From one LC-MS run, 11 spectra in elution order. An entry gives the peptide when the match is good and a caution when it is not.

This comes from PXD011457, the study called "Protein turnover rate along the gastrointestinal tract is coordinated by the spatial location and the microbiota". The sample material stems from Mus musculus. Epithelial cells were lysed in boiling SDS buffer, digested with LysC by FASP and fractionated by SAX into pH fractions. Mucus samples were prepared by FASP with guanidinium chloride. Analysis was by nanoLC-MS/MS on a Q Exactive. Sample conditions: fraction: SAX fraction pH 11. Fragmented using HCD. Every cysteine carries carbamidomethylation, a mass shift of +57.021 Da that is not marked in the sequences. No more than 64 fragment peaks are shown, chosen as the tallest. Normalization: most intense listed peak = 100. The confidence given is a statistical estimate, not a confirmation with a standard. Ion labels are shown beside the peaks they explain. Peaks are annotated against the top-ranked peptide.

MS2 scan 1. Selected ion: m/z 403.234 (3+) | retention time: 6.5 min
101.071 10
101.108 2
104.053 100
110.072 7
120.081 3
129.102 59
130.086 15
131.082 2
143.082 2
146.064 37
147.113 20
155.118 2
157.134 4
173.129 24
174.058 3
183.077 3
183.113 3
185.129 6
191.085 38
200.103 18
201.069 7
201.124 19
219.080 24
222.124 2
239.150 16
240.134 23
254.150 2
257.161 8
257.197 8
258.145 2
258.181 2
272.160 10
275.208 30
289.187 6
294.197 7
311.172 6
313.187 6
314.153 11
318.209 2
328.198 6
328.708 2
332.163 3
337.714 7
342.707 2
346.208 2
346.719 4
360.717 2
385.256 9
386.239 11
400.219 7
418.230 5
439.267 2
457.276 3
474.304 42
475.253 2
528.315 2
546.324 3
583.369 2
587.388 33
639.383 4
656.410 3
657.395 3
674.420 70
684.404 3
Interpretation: no peptide assigned

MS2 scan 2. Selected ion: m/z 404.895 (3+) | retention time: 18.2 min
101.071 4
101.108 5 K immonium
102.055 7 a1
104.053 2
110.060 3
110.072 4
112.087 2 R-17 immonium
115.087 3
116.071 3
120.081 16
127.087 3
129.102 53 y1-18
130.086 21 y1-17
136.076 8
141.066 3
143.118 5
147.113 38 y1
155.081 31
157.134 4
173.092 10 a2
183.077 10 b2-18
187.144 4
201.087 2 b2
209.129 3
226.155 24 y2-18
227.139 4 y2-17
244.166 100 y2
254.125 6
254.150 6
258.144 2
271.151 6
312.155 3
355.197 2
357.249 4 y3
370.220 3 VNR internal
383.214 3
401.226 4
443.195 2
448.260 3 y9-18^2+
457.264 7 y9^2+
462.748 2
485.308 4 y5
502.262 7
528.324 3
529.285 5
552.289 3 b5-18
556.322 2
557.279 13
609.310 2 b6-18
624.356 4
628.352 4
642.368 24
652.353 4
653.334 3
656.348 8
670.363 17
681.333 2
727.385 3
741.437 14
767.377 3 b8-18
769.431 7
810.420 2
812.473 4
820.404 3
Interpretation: EAVNRGTGAIPK
Chance of being right: 95%

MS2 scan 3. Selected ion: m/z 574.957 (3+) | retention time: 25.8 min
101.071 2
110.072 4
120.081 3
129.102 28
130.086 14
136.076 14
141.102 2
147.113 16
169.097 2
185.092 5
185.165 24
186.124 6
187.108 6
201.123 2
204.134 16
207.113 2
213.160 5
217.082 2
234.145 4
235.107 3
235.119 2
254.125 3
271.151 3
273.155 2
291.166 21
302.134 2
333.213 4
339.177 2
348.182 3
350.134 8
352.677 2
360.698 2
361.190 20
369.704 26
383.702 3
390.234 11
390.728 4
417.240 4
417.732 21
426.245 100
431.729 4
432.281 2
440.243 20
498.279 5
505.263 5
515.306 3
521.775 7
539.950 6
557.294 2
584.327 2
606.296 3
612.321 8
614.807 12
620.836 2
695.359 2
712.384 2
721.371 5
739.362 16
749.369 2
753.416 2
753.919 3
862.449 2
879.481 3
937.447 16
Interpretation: none found

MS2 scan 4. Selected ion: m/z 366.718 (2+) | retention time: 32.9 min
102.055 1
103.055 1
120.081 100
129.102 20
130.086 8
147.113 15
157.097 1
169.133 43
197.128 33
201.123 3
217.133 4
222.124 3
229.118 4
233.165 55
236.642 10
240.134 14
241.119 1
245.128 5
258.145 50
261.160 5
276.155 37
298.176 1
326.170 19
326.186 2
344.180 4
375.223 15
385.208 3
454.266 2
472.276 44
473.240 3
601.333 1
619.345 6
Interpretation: none found

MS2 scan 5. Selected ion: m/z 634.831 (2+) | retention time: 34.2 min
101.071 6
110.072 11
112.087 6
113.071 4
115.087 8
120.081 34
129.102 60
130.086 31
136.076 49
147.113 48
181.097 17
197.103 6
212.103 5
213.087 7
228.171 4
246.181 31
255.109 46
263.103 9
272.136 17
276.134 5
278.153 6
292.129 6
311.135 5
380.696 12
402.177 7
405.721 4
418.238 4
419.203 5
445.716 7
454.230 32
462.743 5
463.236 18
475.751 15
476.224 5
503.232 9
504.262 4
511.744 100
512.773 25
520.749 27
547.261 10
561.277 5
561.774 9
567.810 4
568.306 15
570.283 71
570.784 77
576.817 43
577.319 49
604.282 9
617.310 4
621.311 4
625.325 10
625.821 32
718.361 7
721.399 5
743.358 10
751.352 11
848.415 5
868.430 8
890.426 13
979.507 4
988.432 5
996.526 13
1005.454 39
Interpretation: unidentified
A peptide near this m/z would explain some peaks: DRFQGRFDVK, 2+, precursor 634.33. Ions: y1 147.11, y2 246.18, b2 272.14, b3 419.20, b4 547.26, b5 604.28, y6 721.40, y8 996.53

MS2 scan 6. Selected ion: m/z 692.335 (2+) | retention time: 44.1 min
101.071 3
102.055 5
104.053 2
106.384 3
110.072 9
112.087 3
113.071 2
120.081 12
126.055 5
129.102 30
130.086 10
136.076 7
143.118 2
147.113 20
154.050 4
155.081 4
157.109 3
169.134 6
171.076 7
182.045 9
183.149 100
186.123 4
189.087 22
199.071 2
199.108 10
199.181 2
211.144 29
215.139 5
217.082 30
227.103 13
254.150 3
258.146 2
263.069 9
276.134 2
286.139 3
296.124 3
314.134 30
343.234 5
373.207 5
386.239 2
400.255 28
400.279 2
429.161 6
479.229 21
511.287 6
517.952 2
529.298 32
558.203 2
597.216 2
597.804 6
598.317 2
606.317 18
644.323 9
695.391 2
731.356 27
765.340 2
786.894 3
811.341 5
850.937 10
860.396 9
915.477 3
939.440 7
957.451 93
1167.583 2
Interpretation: no peptide assigned

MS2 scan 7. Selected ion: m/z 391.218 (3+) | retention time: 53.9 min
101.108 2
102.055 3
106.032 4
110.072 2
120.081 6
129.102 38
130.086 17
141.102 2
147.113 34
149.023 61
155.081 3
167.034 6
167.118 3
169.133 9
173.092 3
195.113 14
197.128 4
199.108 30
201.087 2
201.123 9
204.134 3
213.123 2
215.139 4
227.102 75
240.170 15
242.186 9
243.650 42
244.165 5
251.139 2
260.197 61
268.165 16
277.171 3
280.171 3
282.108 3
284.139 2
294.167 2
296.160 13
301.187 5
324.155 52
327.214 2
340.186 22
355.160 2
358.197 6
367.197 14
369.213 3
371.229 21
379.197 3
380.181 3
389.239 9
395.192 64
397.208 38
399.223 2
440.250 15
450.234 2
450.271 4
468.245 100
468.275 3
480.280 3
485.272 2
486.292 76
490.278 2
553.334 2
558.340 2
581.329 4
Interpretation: no confident match

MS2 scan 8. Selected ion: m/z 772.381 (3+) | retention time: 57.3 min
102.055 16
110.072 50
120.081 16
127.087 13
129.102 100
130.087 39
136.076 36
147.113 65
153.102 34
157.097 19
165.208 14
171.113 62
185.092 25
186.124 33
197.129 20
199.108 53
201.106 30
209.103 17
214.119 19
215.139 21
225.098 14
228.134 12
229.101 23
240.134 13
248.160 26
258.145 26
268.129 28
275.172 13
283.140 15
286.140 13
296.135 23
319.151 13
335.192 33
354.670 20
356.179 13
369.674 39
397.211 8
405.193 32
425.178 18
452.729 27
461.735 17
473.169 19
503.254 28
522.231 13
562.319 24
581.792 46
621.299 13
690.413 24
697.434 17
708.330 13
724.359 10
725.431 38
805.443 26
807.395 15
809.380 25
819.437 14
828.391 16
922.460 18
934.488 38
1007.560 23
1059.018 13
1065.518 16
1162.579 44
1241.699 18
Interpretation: unknown

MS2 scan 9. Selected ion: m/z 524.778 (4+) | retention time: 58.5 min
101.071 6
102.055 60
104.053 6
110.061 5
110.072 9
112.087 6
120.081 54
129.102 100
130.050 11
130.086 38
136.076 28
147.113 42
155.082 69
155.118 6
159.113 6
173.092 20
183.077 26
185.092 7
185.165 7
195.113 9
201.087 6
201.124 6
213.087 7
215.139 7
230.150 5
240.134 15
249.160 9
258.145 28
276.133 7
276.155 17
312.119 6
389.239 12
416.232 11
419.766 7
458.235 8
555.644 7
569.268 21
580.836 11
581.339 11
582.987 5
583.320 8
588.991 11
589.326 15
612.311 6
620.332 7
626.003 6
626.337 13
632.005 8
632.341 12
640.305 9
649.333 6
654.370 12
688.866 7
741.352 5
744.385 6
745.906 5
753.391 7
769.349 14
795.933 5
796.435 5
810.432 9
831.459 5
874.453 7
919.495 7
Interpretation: none found

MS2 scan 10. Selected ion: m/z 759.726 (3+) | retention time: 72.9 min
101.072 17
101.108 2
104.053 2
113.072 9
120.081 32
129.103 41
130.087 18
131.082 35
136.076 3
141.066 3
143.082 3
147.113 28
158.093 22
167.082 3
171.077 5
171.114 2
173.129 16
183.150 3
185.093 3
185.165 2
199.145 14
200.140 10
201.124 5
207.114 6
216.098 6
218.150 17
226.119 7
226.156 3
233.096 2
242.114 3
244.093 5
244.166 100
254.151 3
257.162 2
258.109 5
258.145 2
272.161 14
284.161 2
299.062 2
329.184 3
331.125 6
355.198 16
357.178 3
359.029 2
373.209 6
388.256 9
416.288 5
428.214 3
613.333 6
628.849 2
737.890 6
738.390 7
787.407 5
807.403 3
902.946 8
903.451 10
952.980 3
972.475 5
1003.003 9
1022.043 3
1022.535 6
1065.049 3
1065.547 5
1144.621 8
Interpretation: no reliable match

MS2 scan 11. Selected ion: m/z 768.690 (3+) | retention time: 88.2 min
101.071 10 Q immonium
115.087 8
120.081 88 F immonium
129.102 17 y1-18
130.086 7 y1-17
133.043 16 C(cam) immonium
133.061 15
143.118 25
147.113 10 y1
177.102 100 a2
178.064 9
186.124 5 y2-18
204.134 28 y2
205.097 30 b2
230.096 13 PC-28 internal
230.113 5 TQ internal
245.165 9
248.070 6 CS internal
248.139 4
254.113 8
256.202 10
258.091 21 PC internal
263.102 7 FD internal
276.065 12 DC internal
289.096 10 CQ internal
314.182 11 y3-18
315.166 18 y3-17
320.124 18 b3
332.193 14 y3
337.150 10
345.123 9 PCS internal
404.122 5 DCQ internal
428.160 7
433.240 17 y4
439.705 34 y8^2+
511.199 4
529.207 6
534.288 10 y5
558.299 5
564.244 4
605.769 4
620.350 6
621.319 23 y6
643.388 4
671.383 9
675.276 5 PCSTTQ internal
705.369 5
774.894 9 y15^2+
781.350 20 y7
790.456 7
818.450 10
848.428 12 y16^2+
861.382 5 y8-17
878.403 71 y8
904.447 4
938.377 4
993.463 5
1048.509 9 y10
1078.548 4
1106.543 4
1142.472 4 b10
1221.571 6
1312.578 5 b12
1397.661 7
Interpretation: GFDCQFSSRGIGLPCSTTQGK isolated at M+1
Chance of being right: 90%